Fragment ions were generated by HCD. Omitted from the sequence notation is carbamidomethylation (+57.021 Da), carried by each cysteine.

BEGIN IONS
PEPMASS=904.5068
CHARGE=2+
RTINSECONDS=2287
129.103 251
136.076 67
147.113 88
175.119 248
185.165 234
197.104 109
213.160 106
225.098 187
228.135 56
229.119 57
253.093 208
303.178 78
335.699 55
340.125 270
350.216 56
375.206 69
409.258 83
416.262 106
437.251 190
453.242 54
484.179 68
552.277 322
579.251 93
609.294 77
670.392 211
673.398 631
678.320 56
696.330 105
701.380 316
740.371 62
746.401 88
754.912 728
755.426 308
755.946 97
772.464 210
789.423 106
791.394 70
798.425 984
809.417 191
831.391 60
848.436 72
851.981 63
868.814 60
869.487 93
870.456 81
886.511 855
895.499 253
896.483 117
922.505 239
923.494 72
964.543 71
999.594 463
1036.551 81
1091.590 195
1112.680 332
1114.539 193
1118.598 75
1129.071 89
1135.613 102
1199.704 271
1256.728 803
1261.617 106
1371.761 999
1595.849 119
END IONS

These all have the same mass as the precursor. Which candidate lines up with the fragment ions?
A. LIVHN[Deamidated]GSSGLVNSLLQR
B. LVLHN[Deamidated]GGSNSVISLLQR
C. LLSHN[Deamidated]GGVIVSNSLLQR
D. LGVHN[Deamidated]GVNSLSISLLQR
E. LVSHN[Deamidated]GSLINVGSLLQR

Answer: E
How many b and y ions match? 5 for A, 6 for B, 3 for C, 4 for D and 23 for E.

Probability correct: 99%
Assigned peaks: 175.119 [y1]; 185.165 [a2]; 197.104 [internal SH-CO]; 213.160 [b2]; 225.098 [internal SH]; 228.135 [internal IN]; 253.093 [internal HN[Deamidated]]; 303.178 [y2]; 340.125 [internal SHN[Deamidated]]; 409.258 [a4]; 416.262 [y3]; 437.251 [b4]; 453.242 [b9-NH3++]; 552.277 [b5]; 609.294 [b6]; 673.398 [y6]; 678.320 [b7-H2O]; 696.330 [b7]; 746.401 [y14-NH3++]; 754.912 [y14++]; 772.464 [y7]; 789.423 [y15-H2O++]; 798.425 [y15++]; 809.417 [b8]; 869.487 [y8-NH3]; 886.511 [y8]; 895.499 [precursor-H2O++]; 922.505 [b9]; 999.594 [y9]; 1036.551 [b10]; 1112.680 [y10]; 1135.613 [b11]; 1199.704 [y11]; 1256.728 [y12]; 1371.761 [y13]; 1595.849 [y15]